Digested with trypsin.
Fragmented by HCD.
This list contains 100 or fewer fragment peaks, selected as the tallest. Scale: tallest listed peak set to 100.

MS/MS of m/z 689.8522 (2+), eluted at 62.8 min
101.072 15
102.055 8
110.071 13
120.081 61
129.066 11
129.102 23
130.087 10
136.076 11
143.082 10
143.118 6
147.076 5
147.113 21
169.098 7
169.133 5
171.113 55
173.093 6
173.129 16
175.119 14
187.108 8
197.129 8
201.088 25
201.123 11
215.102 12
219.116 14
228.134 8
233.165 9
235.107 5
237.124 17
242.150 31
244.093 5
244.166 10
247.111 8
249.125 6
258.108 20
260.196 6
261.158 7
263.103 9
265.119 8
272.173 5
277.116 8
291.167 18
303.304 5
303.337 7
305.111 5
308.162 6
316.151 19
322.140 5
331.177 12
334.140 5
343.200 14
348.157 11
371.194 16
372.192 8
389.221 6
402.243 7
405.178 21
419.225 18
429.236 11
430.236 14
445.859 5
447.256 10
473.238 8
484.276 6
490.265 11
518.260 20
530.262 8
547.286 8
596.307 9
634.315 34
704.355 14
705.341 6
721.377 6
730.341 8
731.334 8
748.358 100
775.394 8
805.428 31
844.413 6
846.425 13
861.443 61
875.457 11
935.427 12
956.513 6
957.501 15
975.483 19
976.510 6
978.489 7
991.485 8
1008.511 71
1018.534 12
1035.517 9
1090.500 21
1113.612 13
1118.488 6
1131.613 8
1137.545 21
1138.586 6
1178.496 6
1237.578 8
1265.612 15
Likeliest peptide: LGAEFINSQQGSK 99%
Modifications: none; Chemical formula: C59H95N17O21; Mass error: +0.7 ppm; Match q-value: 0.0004; Termini: one end was not made by the enzyme
Fragment matches: 748.358 y7+, 1008.511 y9+, 861.443 y8+, 120.081 immonium F, 171.113 b2+, 634.315 y6+, 242.150 b3+, 201.088 int AE, 129.102 y1-H2O+, 405.178 int GAEF, 147.113 y1+, 1137.545 y10+, 518.260 b5+, 258.108 int GAE, 291.167 y3+, 419.225 y4+, 371.194 b4+, 101.072 immonium Q, 1265.612 y12+, 343.200 a4+, 129.066 int GA, 490.265 a5+, 348.157 int AEF, 130.087 y1-NH3+, 233.165 int FI-CO, 530.262 y5-NH3+, 730.341 y7-H2O+, 277.116 int EF, 102.055 immonium E, 991.485 y9-NH3+, 731.334 y7-NH3+, 228.134 int IN, 547.286 y5+, 261.158 int FI, 143.118 a2+, 844.413 y8-NH3+, 249.125 int EF-CO, 173.093 int AE-CO